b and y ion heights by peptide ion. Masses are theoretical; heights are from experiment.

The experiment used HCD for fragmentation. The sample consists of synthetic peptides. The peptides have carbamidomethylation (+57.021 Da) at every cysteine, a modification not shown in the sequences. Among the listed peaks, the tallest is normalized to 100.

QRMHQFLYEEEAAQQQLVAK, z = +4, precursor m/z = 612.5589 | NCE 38
147.1128 | 40.0 y1,
218.1499 | 52.0 y2,
285.1670 | 5.0 b2,
317.2183 | 24.0 y3,
341.1661 | 57.0 b5++,
414.7003 | 91.0 b6++,
416.2075 | 6.0 b3,
430.3024 | 24.0 y4,
471.2423 | 100.0 b7++,
552.7740 | 47.0 b8++,
553.2664 | 57.0 b4,
558.3610 | 14.0 y5,
617.2953 | 73.0 b9++,
673.3110 | 23.0 b16+++,
681.3250 | 36.0 b5,
681.8166 | 59.0 b10++,
686.4196 | 31.0 y6,
746.3379 | 41.0 b11++,
781.8564 | 12.0 b12++,
814.4781 | 17.0 y7,
817.3750 | 4.0 b13++,
828.3934 | 32.0 b6,
885.5153 | 15.0 y8,
941.4774 | 46.0 b7,
1104.5408 | 18.0 b8,
1233.5834 | 12.0 b9

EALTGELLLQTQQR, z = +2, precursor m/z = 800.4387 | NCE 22
175.1190 | 10.9 y1,
201.0870 | 14.1 b2,
303.1775 | 17.2 y2,
314.1711 | 12.5 b3,
415.2187 | 15.6 b4,
431.2361 | 21.9 y3,
472.2402 | 4.7 b5,
532.2838 | 59.4 y4,
593.3329 | 3.1 y10++,
601.2828 | 20.3 b6,
643.8568 | 21.9 y11++,
660.3423 | 85.9 y5,
700.3988 | 23.4 y12++,
714.3668 | 32.8 b7,
735.9174 | 1.6 y13++,
773.4265 | 100.0 y6,
827.4509 | 43.8 b8,
886.5105 | 68.8 y7,
940.5350 | 29.7 b9,
999.5945 | 42.2 y8,
1068.5935 | 20.3 b10,
1128.6372 | 15.6 y9,
1169.6412 | 7.8 b11,
1185.6586 | 46.9 y10,
1286.7063 | 29.7 y11,
1297.6998 | 3.1 b12,
1425.7584 | 4.7 b13

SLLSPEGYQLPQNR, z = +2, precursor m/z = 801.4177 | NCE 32
175.1190 | 4.0 y1,
201.1234 | 55.0 b2,
289.1619 | 3.0 y2,
314.2074 | 19.0 b3,
401.2395 | 9.0 b4,
417.2205 | 2.0 y3,
514.2732 | 75.0 y4,
601.3016 | 37.0 y10++,
627.3573 | 24.0 y5,
644.8177 | 9.0 y11++,
755.4158 | 22.0 y6,
918.4792 | 11.0 y7,
975.5007 | 42.0 y8,
1104.5432 | 16.0 y9,
1201.5961 | 100.0 y10,
1288.6281 | 33.0 y11,
1401.7122 | 7.0 y12

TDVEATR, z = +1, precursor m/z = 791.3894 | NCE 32
175.1190 | 20.0 y1,
217.0819 | 4.0 b2,
276.1666 | 3.0 y2,
316.1503 | 8.0 b3,
347.2037 | 24.0 y3,
445.1929 | 11.0 b4,
476.2463 | 3.0 y4,
516.2300 | 5.0 b5,
575.3148 | 100.0 y5

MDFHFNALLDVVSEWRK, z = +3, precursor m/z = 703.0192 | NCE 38
147.1128 | 4.0 y1,
247.0747 | 5.0 b2,
303.2139 | 4.0 y2,
353.1876 | 9.0 y5++,
396.6603 | 3.0 b6++,
402.7218 | 6.0 y6++,
452.2560 | 1.0 y7++,
488.7209 | 4.0 b8++,
489.2932 | 48.0 y3,
509.7694 | 1.0 y8++,
531.2020 | 19.0 b4,
618.3358 | 15.0 y4,
678.2704 | 18.0 b5,
705.3679 | 100.0 y5,
788.9277 | 1.0 y13++,
792.3134 | 24.0 b6,
804.4363 | 66.0 y6,
863.3505 | 76.0 b7,
903.5047 | 27.0 y7,
976.4346 | 32.0 b8,
1018.5316 | 43.0 y8,
1089.5186 | 4.0 b9,
1131.6157 | 17.0 y9,
1204.5455 | 23.0 b10,
1303.6140 | 2.0 b11

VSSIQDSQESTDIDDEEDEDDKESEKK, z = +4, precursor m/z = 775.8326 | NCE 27
147.1128 | 4.0 y1,
187.1077 | 16.0 b2,
274.1397 | 5.0 b3,
275.2078 | 8.0 y2,
387.2238 | 9.0 b4,
404.2504 | 2.0 y3,
491.2824 | 4.0 y4,
515.2824 | 15.0 b5,
554.2618 | 3.0 y9++,
570.8990 | 1.0 y14+++,
608.5937 | 4.0 y15+++,
611.7753 | 3.0 y10++,
620.3250 | 2.0 y5,
630.3093 | 16.0 b6,
676.2966 | 5.0 y11++,
680.6185 | 6.0 y17+++,
709.6292 | 2.0 y18+++,
717.3414 | 6.0 b7,
740.8179 | 12.0 y12++,
748.4199 | 4.0 y6,
795.3297 | 2.0 y20+++,
798.3314 | 26.0 y13++,
824.3403 | 1.0 y21+++,
845.4000 | 12.0 b8,
855.8448 | 100.0 y14++,
863.4469 | 4.0 y7,
905.3688 | 5.0 y23+++,
912.3869 | 51.0 y15++,
969.9004 | 66.0 y16++,
972.0742 | 2.0 y25+++,
974.4425 | 11.0 b9,
978.4738 | 3.0 y8,
1001.0848 | 2.0 y26+++,
1020.4242 | 47.0 y17++,
1061.4746 | 2.0 b10,
1063.9402 | 48.0 y18++,
1107.5165 | 3.0 y9,
1128.4615 | 22.0 y19++,
1192.4908 | 2.0 y20++,
1222.5433 | 2.0 y10,
1236.0068 | 3.0 y21++,
1277.5492 | 7.0 b12,
1293.5203 | 4.0 y22++

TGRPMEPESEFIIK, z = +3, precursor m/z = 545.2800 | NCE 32
147.1128 | 18.0 y1,
159.0764 | 3.0 b2,
260.1969 | 15.0 y2,
272.1390 | 5.0 b5++,
315.1775 | 15.0 b3,
336.6603 | 19.0 b6++,
373.2809 | 5.0 y3,
385.1867 | 12.0 b7++,
412.2303 | 2.0 b4,
449.7080 | 2.0 b8++,
481.7633 | 55.0 y8++,
520.3494 | 13.0 y4,
543.2708 | 42.0 b5,
631.2795 | 1.0 b11++,
649.3920 | 6.0 y5,
672.3134 | 100.0 b6,
687.8215 | 2.0 b12++,
736.4240 | 48.0 y6,
738.3818 | 6.0 y12++,
766.8925 | 4.0 y13++,
769.3661 | 1.0 b7,
865.4666 | 21.0 y7,
898.4088 | 4.0 b8,
962.5193 | 32.0 y8,
1114.4834 | 1.0 b10